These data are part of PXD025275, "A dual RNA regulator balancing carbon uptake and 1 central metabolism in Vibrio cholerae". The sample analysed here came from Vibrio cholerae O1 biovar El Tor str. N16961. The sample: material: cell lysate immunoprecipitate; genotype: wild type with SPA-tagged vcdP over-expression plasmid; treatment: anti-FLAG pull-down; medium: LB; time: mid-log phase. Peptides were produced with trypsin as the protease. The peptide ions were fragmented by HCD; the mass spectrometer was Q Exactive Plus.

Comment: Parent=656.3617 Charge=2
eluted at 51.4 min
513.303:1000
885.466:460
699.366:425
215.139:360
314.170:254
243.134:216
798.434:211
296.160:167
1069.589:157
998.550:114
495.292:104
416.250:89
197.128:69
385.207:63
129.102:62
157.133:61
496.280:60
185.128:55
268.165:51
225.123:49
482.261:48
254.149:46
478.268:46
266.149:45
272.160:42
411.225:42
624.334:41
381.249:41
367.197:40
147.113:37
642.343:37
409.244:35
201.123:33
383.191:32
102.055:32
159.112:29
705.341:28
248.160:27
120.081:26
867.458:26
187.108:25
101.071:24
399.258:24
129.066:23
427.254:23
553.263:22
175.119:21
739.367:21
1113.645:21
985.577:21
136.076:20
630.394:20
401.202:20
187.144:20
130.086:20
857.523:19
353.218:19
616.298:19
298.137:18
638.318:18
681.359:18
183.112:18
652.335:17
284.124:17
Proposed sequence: EIALSVGEPPATK
Estimated confidence: 99%
Other possibilities: n/a
Modified residues: none
Molecular formula: C58H98N14O20
Precursor error: +0.5 ppm
Explained intensity: 86%
Source protein: Flagellum-specific ATP synthase (VC_2130, Q9KQ71)
Protein positions: 267-279
Precursor neutral mass: 1310.709 Da
Residues the ladder does not order: E1-I2, P10-A11
Interpreted peaks:
- a1, 102.055
- y1-H2O, 129.102
- y1-NH3, 130.086
- y1, 147.113
- internal IA-CO, 157.133
- internal SV-CO, 159.112
- internal LS-H2O, 183.112
- internal IA, 185.128
- internal SV, 187.108
- internal LS, 201.123
- a2, 215.139
- b2-H2O, 225.123
- b2, 243.134
- y2, 248.160
- internal ALS-H2O, 254.149
- internal PPA, 266.149
- internal ALS, 272.160
- internal GEP, 284.124
- b3-H2O, 296.160
- b3, 314.170
- internal PPAT, 367.197
- internal VGEP, 383.191
- a4, 399.258
- b4-H2O, 409.244
- y4, 416.250
- b4, 427.254
- y5-H2O, 495.292
- b5-H2O, 496.280
- y5, 513.303
- y6-H2O, 624.334
- y6, 642.343
- y7-H2O, 681.359
- y7, 699.366
- y8, 798.434
- y9-H2O, 867.458
- y9, 885.466
- y10, 998.550
- y11, 1069.589